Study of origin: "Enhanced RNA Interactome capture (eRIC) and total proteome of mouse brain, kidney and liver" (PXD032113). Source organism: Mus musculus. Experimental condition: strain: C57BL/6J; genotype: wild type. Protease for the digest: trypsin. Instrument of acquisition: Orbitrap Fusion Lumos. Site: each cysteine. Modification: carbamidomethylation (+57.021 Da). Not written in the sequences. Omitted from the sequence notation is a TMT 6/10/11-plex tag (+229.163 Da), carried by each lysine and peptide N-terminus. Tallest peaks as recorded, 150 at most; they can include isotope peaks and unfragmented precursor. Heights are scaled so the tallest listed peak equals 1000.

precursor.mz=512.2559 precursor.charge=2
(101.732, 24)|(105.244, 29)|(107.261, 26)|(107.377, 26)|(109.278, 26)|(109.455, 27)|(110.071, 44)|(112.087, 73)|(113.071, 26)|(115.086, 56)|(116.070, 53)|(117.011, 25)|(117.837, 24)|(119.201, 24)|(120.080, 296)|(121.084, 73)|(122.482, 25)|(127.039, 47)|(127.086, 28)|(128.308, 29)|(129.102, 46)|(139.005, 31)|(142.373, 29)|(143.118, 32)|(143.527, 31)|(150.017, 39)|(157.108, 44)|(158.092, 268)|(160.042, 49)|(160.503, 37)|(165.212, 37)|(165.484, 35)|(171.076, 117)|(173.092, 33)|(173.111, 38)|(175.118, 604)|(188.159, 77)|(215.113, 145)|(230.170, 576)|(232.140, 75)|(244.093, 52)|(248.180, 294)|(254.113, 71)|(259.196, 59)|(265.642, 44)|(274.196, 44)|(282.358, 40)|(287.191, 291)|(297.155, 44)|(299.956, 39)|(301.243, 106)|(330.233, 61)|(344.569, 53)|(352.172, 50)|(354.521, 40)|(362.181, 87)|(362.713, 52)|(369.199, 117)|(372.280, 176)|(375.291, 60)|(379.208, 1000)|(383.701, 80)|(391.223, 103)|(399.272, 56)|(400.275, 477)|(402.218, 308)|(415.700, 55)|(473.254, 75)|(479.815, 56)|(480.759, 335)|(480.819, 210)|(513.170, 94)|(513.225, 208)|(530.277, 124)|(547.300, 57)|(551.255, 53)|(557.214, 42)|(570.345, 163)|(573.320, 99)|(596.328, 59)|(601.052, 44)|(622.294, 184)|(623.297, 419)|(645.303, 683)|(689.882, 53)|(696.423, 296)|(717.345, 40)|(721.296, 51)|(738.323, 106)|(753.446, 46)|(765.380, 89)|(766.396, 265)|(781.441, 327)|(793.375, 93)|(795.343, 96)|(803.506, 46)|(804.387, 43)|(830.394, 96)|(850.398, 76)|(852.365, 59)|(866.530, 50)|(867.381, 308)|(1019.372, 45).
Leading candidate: GDAGDFGR (prob. 99%)
Mods: only the fixed ones | Elemental formula: C40[13C]4H67N12[15N]O15 | Intensity explained: 41% | Backbone bonds with an ion: 7 of 7 | Order taken from the database: none
Peak labels: y3 = 379.208; b5 = 645.303; y1 = 175.118; intact tag = 230.170; b2 = 402.218; imm. F = 120.080; b1 = 287.191; y1-NH3 = 158.092; y6 = 622.294; y2-NH3 = 215.113; b4 = 530.277; y3-NH3 = 362.181; b3 = 473.254; y2 = 232.140; imm. F M+1 = 121.084; imm. R-NH3 = 112.087; a1 = 259.196; y5 = 551.255; internal DAG = 244.093; y1-H2O = 157.108